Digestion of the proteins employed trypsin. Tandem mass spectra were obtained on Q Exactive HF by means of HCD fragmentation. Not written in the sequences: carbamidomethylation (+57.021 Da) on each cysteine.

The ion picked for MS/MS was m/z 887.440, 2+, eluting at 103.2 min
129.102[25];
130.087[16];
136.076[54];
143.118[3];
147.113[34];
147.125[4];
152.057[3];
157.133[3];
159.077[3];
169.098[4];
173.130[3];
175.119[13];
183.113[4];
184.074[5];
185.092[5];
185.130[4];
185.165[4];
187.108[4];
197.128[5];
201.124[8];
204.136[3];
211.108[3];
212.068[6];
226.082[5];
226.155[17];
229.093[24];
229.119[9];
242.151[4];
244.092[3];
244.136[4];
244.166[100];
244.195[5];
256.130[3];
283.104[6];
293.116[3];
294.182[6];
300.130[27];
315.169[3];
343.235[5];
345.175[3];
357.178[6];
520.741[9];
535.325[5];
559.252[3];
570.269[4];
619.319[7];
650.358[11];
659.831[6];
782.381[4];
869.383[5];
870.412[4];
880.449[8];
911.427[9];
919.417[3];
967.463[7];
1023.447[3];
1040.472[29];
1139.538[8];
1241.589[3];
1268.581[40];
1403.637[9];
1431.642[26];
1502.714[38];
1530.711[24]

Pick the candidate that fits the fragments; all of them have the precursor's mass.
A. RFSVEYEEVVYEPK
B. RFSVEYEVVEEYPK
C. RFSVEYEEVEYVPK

C
b and y ions matched in the spectrum: 10 for A, 6 for B and 13 for C.

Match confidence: 99%
Fragment assignments: {"y1-H2O": 129.102, "y1-NH3": 130.087, "imm. Y": 136.076, "y1": 147.113, "internal-SV-H2O": 169.098, "internal-SV": 187.108, "internal-VP": 197.128, "internal-VE-CO": 201.124, "internal-VE-H2O": 211.108, "y2-H2O": 226.155, "internal-VE": 229.119, "y2": 244.166, "internal-EY": 293.116, "y3": 343.235, "b8²⁺": 520.741, "b9²⁺": 570.269, "b5": 619.319, "b6": 782.381, "b7": 911.427, "b8-NH3": 1023.447, "b8": 1040.472, "b9": 1139.538, "b10": 1268.581, "b11": 1431.642, "a12": 1502.714, "b12": 1530.711}